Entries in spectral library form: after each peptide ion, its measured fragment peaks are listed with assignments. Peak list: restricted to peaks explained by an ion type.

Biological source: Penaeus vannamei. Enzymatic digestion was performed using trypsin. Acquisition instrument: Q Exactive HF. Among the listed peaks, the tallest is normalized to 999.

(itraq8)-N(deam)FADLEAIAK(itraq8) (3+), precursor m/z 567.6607
[102.055,234] imm(E)
[157.134,179] int(AI-CO)
[185.129,78] int(AI)
[201.086,37] int(EA)
[201.123,57] int(DL-CO)
[229.119,62] int(DL)
[243.134,113] int(LE)
[420.238,371] b1
[451.316,786] y1
[522.354,999] y2
[635.437,223] y3
[638.343,126] b3
[706.477,118] y4
[753.371,784] b4
[866.456,360] b5
[995.499,294] b6
[1066.537,306] b7
Assignment confidence: very high

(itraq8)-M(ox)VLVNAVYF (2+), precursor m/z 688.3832
[136.076,999] imm(Y)
[166.087,80] y1
[305.209,88] tag ion
[329.149,197] y2
[487.317,42] b2-CH4SO
[551.313,145] b2
[600.399,50] b3-CH4SO
[664.396,181] b3
[763.465,121] b4
[813.510,55] b5-CH4SO
[877.509,153] b5
[884.544,98] b6-CH4SO
[948.544,225] b6
[1047.608,76] b7
Assignment confidence: very high

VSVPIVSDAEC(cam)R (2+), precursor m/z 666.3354
[112.087,14] imm(R-NH3)
[158.092,20] y1-NH3
[159.113,85] a2
[169.097,111] b2-H2O
[169.133,29] int(VP-CO)
[175.119,81] y1
[183.149,975] int(PI-CO)
[187.107,226] b2
[197.128,49] int(VP)
[211.144,620] int(PI)
[268.165,169] b3-H2O
[286.179,13] b3
[310.212,149] int(VPI)
[318.124,66] y2-NH3
[335.149,193] y2
[383.230,14] b4
[397.245,24] int(SVPI)
[403.144,12] int(SDAE)
[447.167,12] y3-NH3
[464.191,19] y3
[478.298,20] b5-H2O
[512.271,35] int(PIVSD)
[523.750,117] y9²⁺
[535.229,379] y4
[583.306,12] int(PIVSDA)
[633.229,19] y5-NH3
[650.254,107] y5
[720.264,21] y6-NH3
[737.287,582] y6
[818.341,30] y7-H2O
[819.334,24] y7-NH3
[836.356,999] y7
[949.438,260] y8
[1028.482,24] y9-H2O
[1029.471,37] y9-NH3
[1046.493,908] y9
[1232.593,23] y11
Assignment confidence: very high